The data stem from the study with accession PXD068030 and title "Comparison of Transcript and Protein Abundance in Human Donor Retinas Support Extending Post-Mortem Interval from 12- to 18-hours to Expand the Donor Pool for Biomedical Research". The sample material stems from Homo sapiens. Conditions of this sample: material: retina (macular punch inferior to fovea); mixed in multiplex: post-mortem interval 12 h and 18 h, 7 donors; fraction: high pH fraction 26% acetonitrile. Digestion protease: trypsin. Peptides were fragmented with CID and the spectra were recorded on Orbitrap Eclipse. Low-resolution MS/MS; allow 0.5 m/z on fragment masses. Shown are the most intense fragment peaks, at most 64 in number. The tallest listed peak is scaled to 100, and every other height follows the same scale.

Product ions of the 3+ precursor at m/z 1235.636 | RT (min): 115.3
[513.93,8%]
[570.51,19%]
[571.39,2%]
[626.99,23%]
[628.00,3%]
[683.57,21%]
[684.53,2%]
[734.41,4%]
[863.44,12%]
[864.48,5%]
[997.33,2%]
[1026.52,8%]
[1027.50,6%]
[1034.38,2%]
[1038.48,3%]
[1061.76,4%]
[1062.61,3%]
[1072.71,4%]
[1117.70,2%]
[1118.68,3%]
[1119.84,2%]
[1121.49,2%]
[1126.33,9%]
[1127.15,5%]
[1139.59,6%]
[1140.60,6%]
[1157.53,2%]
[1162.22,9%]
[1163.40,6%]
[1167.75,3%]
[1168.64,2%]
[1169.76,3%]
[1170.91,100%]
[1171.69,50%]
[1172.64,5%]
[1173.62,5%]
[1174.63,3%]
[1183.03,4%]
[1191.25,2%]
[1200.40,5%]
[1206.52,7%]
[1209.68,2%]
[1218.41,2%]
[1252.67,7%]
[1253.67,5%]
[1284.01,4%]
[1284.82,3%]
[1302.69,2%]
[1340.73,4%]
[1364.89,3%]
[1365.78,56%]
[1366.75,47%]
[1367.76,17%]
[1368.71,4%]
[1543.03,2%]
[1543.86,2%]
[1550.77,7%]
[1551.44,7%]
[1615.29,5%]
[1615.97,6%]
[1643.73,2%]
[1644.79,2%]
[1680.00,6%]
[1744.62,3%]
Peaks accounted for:
1038.48 → y6
1643.73 → y11
1072.71 → y16²⁺
1170.91 → y18²⁺ +PV
734.41 → b5
863.44 → b6 +E
1026.52 → b7 +Y
513.93 → b7²⁺
1139.59 → b8 +L
570.51 → b8²⁺
1252.67 → b9 +L
626.99 → b9²⁺
1365.78 → b10 +I
683.57 → b10²⁺
1543.86 → b12-H2O
864.48 → b6 13C
1027.50 → b7 13C
1253.67 → b9 13C
1366.75 → b10 13C
1644.79 → y11 13C
Peptide: [TMTpro]-GTDGVEYLLIPVDNGTLTDFLEK[TMTpro]EEEEA - 90%
Modifications: a TMTpro tag on the N-terminus and a TMTpro tag on K23
Chemical formula: C152[13C]14H260N32[15N]4O58
Calculated monoisotopic mass: 3703.8853 Da
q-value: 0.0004
Protein: Origin recognition complex subunit 2 (ORC2, Q13416)
Location: 550-577
Species: Homo sapiens